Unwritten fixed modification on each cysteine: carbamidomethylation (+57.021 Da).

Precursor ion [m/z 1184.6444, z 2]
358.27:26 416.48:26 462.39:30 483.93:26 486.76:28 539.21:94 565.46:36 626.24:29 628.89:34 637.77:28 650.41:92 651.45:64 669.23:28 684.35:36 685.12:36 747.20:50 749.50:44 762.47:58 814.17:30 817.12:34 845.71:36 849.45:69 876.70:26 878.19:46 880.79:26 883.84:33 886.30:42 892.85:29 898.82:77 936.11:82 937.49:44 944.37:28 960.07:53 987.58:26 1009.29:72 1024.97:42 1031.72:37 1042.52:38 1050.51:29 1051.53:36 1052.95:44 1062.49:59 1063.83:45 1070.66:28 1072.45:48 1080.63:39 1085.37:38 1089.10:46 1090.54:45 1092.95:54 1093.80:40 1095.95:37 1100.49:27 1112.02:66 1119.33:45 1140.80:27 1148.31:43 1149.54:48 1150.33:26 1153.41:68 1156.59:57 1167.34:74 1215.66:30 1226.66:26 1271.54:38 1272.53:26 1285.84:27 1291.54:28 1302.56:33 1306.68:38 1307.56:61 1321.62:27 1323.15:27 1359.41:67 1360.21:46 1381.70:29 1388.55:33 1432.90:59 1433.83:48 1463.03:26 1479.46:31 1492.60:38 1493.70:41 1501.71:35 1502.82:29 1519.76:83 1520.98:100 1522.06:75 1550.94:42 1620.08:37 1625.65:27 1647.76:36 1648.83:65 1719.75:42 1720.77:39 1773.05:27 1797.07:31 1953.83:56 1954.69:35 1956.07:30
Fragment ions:
650.41 → y6
749.50 → y7 +V
1062.49 → y10 +GQQ
1432.90 → y13 +LQE
1519.76 → y14 +S
1647.76 → y15 +K
849.45 → b8
1306.68 → b12
987.58 → y9-H2O
416.48 → y4 or b4
1433.83 → y13 13C
ID: SIQSTGFKSLQEGQQVSFVAVK
Conf.: very likely
PTMs: none
Molecular formula: C105H170N28O34
Explained intensity: 14%
Bonds covered: 6 of 21
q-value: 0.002

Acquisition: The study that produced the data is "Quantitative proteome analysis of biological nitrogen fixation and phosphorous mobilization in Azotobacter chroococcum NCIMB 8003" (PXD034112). Protein cleavage by trypsin. Recorded with CID fragmentation (instrument: Orbitrap Fusion). The fragment scans are low resolution (about ±0.5 m/z).